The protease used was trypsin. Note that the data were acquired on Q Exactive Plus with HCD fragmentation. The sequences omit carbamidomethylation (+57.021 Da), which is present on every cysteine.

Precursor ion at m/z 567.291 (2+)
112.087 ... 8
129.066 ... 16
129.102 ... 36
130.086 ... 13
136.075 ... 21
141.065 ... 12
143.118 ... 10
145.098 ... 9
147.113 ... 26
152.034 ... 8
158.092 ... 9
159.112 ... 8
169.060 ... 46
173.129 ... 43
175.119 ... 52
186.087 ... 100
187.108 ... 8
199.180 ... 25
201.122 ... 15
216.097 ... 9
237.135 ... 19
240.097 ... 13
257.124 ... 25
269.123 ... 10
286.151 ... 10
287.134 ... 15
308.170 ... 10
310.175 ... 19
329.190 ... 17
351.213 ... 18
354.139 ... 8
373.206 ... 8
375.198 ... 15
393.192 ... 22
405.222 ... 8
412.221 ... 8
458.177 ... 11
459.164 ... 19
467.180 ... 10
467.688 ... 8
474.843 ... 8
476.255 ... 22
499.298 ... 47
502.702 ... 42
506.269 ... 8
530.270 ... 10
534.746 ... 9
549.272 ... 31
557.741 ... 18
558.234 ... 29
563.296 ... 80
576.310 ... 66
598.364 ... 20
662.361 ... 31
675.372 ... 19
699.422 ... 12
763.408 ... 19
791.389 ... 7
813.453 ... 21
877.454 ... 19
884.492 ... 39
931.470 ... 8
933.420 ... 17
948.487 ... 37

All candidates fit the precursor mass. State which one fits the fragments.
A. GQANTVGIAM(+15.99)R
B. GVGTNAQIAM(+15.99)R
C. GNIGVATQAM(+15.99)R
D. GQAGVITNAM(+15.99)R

A - GQANTVGIAM(+15.99)R. Matched b and y ions by option: 10 for A, 3 for B, 2 for C and 6 for D.

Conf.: 99%
Peak annotations:
| m/z | ion |
|---|---|
| 186.087 | b2+ |
| 563.296 | y5+ |
| 175.119 | y1+ |
| 499.298 | y5-CH4SO+ |
| 169.060 | b2-NH3+ |
| 884.492 | y9-CH4SO+ |
| 948.487 | y9+ |
| 662.361 | y6+ |
| 257.124 | b3+ |
| 393.192 | y3+ |
| 813.453 | y8-CH4SO+ |
| 598.364 | y6-CH4SO+ |
| 877.454 | y8+ |
| 763.408 | y7+ |
| 329.190 | y3-CH4SO+ |
| 287.134 | internal-ANT |
| 240.097 | b3-NH3+ |
| 269.123 | internal-ANT-H2O |
| 530.270 | y10-NH3++ |
| 158.092 | a2+ |
| 506.269 | y4+ |
| 373.206 | y7-H2O++ |
| 931.470 | y9-NH3+ |
| 354.139 | b4-NH3+ |
| 112.087 | imm. R-NH3 |